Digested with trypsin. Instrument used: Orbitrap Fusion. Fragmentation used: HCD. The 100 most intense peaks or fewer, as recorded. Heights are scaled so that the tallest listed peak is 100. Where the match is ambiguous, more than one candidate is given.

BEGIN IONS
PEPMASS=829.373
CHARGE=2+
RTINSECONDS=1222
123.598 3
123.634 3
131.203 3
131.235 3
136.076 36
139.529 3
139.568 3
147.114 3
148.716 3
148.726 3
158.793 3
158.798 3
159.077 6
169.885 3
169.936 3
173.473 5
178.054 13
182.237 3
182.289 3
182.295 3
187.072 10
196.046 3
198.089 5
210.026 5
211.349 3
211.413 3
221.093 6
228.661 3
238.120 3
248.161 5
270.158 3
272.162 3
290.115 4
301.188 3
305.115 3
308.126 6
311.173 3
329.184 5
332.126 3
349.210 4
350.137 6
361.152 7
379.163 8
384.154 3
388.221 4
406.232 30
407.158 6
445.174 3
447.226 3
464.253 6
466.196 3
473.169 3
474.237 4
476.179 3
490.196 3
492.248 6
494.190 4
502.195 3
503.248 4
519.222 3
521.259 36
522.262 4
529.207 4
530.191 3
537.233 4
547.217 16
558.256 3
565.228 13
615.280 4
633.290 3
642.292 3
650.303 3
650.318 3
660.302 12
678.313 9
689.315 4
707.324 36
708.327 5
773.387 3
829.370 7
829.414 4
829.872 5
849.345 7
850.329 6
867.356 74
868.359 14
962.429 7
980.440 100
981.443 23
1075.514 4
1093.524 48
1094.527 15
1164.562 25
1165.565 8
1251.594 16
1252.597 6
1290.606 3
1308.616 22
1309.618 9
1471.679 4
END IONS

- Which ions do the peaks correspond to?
  136.076: imm(Y), 147.114: y1, 159.077: a2, 187.072: b2, 221.093: int YG, 248.161: y2, 272.162: int SAI, 290.115: int YGS-H2O, 308.126: int YGS, 329.184: int GSAI, 332.126: b3-H2O, 349.210: y3, 350.137: b3, 379.163: a4, 388.221: y4-H2O, 406.232: y4, 407.158: b4, 466.196: a5, 476.179: b5-H2O, 494.190: b5, 503.248: y5-H2O, 521.259: y5, 522.262: y5 isotope, 537.233: a6, 547.217: b6-H2O, 565.228: b6, 650.303: y6, 650.318: a7, 660.302: b7-H2O, 678.313: b7, 689.315: y7-H2O, 707.324: y7, 708.327: y7 isotope, 773.387: b8-H2O, 849.345: y8-H2O, 850.329: y8-NH3, 867.356: y8, 868.359: y8 isotope, 962.429: y9-H2O, 980.440: y9, 981.443: y9 isotope, 1075.514: y10-H2O, 1093.524: y10, 1094.527: y10 isotope, 1164.562: y11, 1165.565: y11 isotope, 1251.594: y12, 1252.597: y12 isotope, 1290.606: y13-H2O, 1308.616: y13, 1309.618: y13 isotope, 1471.679: y14

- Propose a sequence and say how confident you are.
  1. GEYGSAIIC[Carbamidomethyl]GEN[Deamidated]GTTK: 99%

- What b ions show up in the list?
  b2, b3, b4, b5, b6 and b7.

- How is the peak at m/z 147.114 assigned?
  The ion y1 gives the peak at m/z 147.114; it corresponds to the last residue (K), charge 1+.

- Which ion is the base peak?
  m/z 980.440 represents y9, namely the last 9 residues (ICGENGTTK), charge 1+.

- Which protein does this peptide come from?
  Putative ribokinase RbsK (rbsK, Q1PYW4, Kuenenia stuttgartiensis), residues 222 to 237.